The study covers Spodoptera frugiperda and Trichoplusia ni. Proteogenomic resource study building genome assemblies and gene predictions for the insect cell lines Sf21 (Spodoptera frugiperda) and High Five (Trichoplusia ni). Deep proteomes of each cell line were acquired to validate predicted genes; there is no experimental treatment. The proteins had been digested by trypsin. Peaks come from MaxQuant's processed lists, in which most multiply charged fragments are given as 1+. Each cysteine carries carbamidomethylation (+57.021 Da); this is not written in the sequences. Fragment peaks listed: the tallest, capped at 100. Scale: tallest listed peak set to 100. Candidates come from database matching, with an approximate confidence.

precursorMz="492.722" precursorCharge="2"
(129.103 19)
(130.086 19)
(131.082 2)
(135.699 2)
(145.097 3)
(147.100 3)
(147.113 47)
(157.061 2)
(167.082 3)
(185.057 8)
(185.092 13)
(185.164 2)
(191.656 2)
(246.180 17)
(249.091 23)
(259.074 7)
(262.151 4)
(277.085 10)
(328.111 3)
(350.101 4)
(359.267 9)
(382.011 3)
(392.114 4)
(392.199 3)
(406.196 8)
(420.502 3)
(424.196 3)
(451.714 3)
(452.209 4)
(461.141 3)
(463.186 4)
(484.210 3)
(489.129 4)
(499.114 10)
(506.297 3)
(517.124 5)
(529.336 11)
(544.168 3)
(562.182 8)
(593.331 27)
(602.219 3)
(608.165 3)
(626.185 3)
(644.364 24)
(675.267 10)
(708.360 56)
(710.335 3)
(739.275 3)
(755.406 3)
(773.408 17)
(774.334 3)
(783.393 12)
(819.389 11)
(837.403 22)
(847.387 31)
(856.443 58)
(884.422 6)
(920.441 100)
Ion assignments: 147.113: y1 +K | 246.180: y2 +V | 359.267: y3 +L | 506.297: y4 +M(ox) | 593.331: y5 +S | 708.360: y6 +D | 837.403: y7 +E | 277.085: b2 +M(ox)E | 392.114: b3 +D | 626.185: b5 +SM(ox) | 739.275: b6 +L | 129.103: y1-18 | 130.086: y1-17 | 529.336: y5-64 | 644.364: y6-64 | 773.408: y7-64 | 819.389: y7-18 | 259.074: b2-18 | 461.141: b4-18 | 562.182: b5-64 | 608.165: b5-18 | 675.267: b6-64 | 774.334: b7-64 | 249.091: a2 | 484.210: prec-17^2 | 350.101: internal DSM(ox) | 463.186: internal DSM(ox)L
Peptide candidates:
1) M(ox)EDSM(ox)LVK, high
Chemical formula: C39H69N9O16S2
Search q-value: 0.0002
Residues the ladder does not order: none